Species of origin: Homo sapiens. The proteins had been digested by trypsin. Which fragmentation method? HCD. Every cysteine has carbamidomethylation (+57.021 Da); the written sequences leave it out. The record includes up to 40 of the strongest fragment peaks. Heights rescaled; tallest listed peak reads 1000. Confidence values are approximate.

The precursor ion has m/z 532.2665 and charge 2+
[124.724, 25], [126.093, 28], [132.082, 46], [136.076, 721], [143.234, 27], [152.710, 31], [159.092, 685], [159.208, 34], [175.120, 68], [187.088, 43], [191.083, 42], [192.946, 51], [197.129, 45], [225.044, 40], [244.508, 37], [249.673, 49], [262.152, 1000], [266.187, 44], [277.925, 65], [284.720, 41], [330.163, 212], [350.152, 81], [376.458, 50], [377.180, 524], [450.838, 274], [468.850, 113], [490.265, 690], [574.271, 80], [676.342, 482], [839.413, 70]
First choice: [Gln->pyro-Glu]-QLYWIDSR (prob. 99%)
Mods: cyclisation to pyroglutamate on the N-terminus; Calculated monoisotopic mass: 1062.5134 Da; Share of listed intensity explained: 82%; Cleavages seen: 6 of 7; Source protein: Low-density lipoprotein receptor-related protein 6 (LRP6, O75581); Residues: 978-985; Residues whose order the peaks leave open: Q1-L2
Peak identities: 262.15 is y2, 136.08 is imm. Y, 490.27 is y4, 159.09 is imm. W, 377.18 is y3, 676.34 is y5, 330.16 is y5-NH3++, 350.15 is internal-YW, 574.27 is b4, 839.41 is y6, 175.12 is y1, 197.13 is a2